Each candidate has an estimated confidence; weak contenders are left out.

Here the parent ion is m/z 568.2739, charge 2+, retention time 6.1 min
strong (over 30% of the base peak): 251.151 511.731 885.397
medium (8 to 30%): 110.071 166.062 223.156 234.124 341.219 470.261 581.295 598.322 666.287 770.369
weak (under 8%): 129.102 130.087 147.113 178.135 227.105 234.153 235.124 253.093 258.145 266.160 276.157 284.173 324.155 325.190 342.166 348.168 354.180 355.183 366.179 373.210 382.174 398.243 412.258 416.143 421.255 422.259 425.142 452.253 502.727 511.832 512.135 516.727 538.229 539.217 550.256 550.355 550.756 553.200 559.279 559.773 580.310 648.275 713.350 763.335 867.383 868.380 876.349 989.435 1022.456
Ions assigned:
mz,ion
147.113,y1
276.157,y2
373.210,y3
470.261,y4
598.322,y5
713.350,y6
770.369,y7
885.397,y8
1022.456,y9
511.731,y9 2+
251.151,b2
366.179,b3
538.229,b5
666.287,b6
763.335,b7
382.174,b7 2+
989.435,b9
129.102,y1-H2O
130.087,y1-NH3
258.145,y2-H2O
452.253,y4-H2O
580.310,y5-H2O
581.295,y5-NH3
867.383,y8-H2O
502.727,y9-H2O 2+
348.168,b3-H2O
648.275,b6-H2O
223.156,a2
227.105,int(PE)
253.093,int(HD)
324.155,int(PPE)
416.143,int(DGDQ)
425.142,int(HDGD)
110.071,imm. H
Leading candidate: IHDGDQPPEK, 99%
Modifications: none; Elemental formula: C48H74N14O18; Calculated mass: 1134.5306 Da; Precursor error: +2.4 ppm; Share of listed intensity explained: 79%; Bond coverage: 9 of 9; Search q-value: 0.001; Specificity: one end was not made by the enzyme; Stretches of unproven order: none

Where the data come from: Experimental condition: organism: Desulfofundulus kuznetsovii; strain: TPOSR; material: cells; genotype: wild type; treatment: electron donor: lactate (control); dose: 20 mM; time: mid-exponential phase; setting: 55 °C. For digestion, trypsin was used. Instrument: Orbitrap Exploris 480; fragmentation: HCD.